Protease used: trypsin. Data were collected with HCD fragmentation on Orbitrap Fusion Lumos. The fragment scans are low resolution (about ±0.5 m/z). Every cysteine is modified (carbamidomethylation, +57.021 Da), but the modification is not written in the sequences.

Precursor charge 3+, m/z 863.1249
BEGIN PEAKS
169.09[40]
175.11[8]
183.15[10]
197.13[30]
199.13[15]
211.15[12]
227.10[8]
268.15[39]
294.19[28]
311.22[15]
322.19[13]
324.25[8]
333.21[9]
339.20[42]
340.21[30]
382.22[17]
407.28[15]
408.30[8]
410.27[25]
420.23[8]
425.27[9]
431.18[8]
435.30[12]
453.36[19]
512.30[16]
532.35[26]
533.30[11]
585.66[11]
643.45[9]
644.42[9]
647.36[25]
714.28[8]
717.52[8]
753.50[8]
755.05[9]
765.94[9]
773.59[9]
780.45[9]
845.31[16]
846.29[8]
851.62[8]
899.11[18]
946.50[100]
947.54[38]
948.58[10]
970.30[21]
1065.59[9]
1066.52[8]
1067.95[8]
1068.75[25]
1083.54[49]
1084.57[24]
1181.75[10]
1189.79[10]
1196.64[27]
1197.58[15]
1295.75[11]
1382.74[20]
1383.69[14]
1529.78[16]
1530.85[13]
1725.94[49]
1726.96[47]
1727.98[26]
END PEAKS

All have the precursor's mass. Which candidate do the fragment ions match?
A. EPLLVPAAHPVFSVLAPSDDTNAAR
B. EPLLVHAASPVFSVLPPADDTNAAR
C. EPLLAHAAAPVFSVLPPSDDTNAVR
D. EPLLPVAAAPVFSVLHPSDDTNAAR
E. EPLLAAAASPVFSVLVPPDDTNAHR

D
Matched b and y fragment ions: 13 for A, 10 for B, 6 for C, 19 for D and 5 for E.

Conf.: 99%
Ions assigned: y9 at 946.50, y10 at 1083.54, y16 at 1725.94, y16 isotope at 1726.96, y9 isotope at 947.54, y11 at 1196.64, y5 at 532.35, y6 at 647.36, y10 isotope at 1084.57, y19²⁺ at 970.30, y13 at 1382.74, b4 at 453.36, y17²⁺ at 899.11, y14 at 1529.78, y11 isotope at 1197.58, a2 at 199.13, y13 isotope at 1383.69, b3-H2O at 322.19, y14 isotope at 1530.85, b4-H2O at 435.30, y5 isotope at 533.30, y12 at 1295.75, y8²⁺ or a4 at 425.27, b8-H2O at 773.59, y10-H2O at 1065.59, y6²⁺ at 324.25, b2 at 227.10, y4 at 431.18, y21²⁺ at 1067.95, y1 at 175.11